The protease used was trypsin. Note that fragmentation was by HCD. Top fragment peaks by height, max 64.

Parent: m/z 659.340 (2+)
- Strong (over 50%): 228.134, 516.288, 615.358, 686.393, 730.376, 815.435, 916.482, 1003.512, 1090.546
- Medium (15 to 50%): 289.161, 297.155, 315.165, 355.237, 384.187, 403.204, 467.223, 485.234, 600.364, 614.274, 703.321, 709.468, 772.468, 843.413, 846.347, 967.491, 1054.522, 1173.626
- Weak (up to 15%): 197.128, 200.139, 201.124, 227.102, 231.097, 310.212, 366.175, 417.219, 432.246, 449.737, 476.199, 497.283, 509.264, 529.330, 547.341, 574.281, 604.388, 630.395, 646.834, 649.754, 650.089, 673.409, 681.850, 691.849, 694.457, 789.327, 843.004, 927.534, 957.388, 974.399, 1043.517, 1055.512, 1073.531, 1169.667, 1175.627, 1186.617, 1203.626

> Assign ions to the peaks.
289.16 -> y2 +NR, 403.20 -> y3 +N, 516.29 -> y4 +L, 615.36 -> y5 +V, 686.39 -> y6 +A, 815.44 -> y7 +E, 916.48 -> y8 +T, 1003.51 -> y9 +S, 1090.55 -> y10 +S, 1203.63 -> y11 +I, 228.13 -> b2 +(+43.01)-AI, 315.17 -> b3 +S, 703.32 -> b7, 449.74 -> y8-H2O++, 297.16 -> b3-H2O, 384.19 -> b4-H2O, 485.23 -> b5-H2O, 614.27 -> b6-H2O, 200.14 -> a2, 201.12 -> IS internal, 231.10 -> TE internal

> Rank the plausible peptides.
(+43.01)-AISSTEAVLNNR
Chance of being right: 0.99

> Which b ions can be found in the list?
b2, b3 and b7.